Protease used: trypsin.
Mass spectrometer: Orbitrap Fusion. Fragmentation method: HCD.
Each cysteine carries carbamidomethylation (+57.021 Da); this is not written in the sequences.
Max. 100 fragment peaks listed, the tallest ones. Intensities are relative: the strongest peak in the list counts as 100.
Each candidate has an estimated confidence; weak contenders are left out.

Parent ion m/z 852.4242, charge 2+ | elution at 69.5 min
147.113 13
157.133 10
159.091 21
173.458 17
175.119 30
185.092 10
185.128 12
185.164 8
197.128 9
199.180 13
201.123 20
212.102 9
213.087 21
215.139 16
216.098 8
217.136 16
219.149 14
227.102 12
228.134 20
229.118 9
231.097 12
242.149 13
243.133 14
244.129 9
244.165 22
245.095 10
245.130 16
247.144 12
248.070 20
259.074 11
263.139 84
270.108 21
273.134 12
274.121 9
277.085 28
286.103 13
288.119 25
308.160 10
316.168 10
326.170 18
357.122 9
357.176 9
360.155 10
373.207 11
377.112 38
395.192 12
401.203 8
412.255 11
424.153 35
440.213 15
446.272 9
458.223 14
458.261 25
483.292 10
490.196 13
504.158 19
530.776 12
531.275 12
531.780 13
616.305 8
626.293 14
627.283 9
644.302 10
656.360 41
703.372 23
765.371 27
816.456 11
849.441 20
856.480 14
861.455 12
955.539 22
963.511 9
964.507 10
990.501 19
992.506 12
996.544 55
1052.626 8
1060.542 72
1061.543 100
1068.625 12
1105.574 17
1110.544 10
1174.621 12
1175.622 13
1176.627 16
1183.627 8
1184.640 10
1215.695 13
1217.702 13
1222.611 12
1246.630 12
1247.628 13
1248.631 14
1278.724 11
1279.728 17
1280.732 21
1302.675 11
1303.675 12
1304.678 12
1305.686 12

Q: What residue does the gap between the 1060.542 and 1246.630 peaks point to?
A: The match is tryptophan (W): gap 186.088, residue mass 186.079.

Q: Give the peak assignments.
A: 175.12: y1+ +R; 703.37: y6+; 816.46: y7+ +I; 1060.54: y9+ +PM(ox); 530.78: y9++; 1246.63: y10+ +W; 231.10: b2+ +ET; 458.22: b4+ +LN; 644.30: b5+ +W; 996.54: y9-CH4SO+; 213.09: b2-H2O+; 326.17: b3-H2O+; 440.21: b4-H2O+; 626.29: b5-H2O+; 616.31: a5+; 159.09: immonium W; 531.28: y9++ isotope; 531.78: y9++ 2nd isotope; 1247.63: y10+ isotope; 1248.63: y10+ 2nd isotope

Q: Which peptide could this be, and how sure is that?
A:
  ETLNWPM(ox)IGEQLTR, probability 99%